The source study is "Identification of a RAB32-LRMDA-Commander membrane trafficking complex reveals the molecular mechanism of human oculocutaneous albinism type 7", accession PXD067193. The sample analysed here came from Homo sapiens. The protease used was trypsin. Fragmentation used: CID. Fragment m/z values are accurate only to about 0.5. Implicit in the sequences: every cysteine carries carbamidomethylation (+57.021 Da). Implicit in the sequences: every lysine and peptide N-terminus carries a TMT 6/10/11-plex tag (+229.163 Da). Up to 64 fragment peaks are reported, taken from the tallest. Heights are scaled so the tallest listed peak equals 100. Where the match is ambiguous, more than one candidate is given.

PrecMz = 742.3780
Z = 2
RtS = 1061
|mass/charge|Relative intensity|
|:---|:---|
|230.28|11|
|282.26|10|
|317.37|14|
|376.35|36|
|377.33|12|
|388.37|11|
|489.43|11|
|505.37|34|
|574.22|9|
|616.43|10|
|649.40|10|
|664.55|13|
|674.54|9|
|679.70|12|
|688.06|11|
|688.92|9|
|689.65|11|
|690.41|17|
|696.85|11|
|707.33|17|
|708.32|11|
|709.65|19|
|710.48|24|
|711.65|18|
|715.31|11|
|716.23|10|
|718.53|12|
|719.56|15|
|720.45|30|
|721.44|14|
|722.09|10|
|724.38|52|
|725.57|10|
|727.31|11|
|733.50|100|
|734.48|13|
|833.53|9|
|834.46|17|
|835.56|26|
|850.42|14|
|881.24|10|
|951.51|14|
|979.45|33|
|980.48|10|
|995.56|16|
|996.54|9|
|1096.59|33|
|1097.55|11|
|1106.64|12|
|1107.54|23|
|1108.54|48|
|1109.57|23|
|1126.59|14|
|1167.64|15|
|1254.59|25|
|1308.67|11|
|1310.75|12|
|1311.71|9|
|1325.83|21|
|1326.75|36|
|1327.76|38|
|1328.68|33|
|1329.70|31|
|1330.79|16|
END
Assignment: SATCSNEEK (confidence 0.99)
Modifications: only the fixed ones; Formula: C54[13C]8H104N14[15N]2O23S; Calculated mass: 1482.7390 Da; Share of listed intensity explained: 42%; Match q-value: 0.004; Protein's organism: Homo sapiens; Neutral mass: 1482.741 Da
Peak assignments: 317.37 (b1), 376.35 (y1), 377.33 (y1 isotope), 388.37 (b2), 489.43 (b3), 505.37 (y2), 616.43 (y3-H2O), 649.40 (b4), 733.50 (prec-H2O 2+), 833.53 (b6-NH3), 835.56 (y5), 850.42 (b6), 951.51 (a7), 979.45 (b7), 980.48 (b7 isotope), 995.56 (y6), 996.54 (y6 isotope), 1096.59 (y7), 1097.55 (y7 isotope), 1108.54 (b8), 1109.57 (b8 isotope), 1167.64 (y8)